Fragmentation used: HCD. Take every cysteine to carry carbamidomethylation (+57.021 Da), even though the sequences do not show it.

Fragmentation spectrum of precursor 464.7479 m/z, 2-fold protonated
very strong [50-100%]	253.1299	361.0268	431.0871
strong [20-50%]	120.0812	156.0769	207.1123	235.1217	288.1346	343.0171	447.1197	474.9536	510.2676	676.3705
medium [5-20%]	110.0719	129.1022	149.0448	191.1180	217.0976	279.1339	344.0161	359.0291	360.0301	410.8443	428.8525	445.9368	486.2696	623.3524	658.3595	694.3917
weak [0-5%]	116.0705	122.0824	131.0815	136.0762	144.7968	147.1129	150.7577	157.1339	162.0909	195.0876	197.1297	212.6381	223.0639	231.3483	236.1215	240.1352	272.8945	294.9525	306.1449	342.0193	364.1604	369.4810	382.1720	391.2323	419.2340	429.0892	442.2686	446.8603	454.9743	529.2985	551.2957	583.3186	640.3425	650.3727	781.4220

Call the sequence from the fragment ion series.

The precursor is at m/z 464.7479, its charge is 2+, and its neutral mass is 927.481 Da.

y series (read from the C-terminus; start 19.018, water plus a proton):
y1 156.0769: +137.0591 = H
y2 253.1299: +97.0530 = P
y3 382.1720: +129.0421 = E
y4 510.2676: +128.0956 = K
y5 623.3524: +113.0848 = L/I
y6 694.3917: +71.0393 = A
y7 781.4220: +87.0303 = S
MH+ - last y ion: 147.07 = F

b-ion series, N-terminus onward, starting at 1.007 (a proton):
b ion 306.1449: +305.1376 = a gap of unknown composition
b ion 419.2340: +113.0891 = L/I
b ion 676.3705: +257.1365 = a gap, perhaps E + K, or R + T
What remains between the final b ion and the whole peptide (MH+, less water)? 234.11 = a gap, perhaps A + Y, or F + S, or H + P

For the matched peptide, FSAIKEPH, the calculated mass is 927.481 Da. The ladders do not distinguish L from I.

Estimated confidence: 0.99
Annotation: imm. H = 110.0719; imm. F = 120.0812; y1 = 156.0769; a2 = 207.1123; b2-H2O = 217.0976; y2-H2O = 235.1217; y2 = 253.1299; b3-H2O = 288.1346; b3 = 306.1449; y3-H2O = 364.1604; y3 = 382.1720; a4 = 391.2323; b4 = 419.2340; internal AIKE = 442.2686; y4 = 510.2676; y5 = 623.3524; b6-H2O = 658.3595; b6 = 676.3705; y6 = 694.3917; y7 = 781.4220